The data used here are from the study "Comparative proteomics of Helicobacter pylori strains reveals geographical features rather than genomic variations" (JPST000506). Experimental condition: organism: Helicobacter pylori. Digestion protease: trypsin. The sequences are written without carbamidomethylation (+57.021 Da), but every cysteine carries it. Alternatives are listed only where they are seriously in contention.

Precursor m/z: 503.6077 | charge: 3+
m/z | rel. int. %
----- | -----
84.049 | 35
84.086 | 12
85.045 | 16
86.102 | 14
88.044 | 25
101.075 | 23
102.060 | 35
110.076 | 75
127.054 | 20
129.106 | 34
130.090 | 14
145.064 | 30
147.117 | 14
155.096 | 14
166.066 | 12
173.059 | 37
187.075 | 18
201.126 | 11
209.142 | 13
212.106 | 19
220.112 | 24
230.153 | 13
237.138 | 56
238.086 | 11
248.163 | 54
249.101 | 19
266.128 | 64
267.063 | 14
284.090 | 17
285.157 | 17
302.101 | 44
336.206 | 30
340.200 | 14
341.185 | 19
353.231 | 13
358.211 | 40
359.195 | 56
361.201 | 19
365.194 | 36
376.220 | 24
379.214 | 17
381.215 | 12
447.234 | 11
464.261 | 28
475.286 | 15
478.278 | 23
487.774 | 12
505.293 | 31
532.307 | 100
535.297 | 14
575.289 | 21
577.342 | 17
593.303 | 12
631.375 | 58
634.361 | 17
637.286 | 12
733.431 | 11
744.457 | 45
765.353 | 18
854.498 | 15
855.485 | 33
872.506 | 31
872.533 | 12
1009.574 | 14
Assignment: DGEVVHQLVGVQTK
How sure: confident
Mods: none; Calculated mass: 1507.7995 Da; Precursor error: +1.2 ppm; Cleavages seen: 9 of 13; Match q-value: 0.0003; Source protein: Thioredoxin (trxA, P66928); Location: 81-94; Observed mass: 1507.801 Da; Residues whose order the peaks leave open: D1-E3, T13-K14
Marked peaks:
532.307,y5
631.375,y6
359.195,y3-17
248.163,y2
744.457,y7
302.101,b3
358.211,y3-18
365.194,int. VHQ
855.485,y8-17
505.293,y9(2+)
464.261,int. VVHQ
376.220,y3
478.278,int. VHQL
765.353,b7
285.157,int. GVQ
284.090,b3-18
854.498,y8-18
475.286,y4
1009.574,y9
230.153,y2-18
872.533,y8
637.286,b6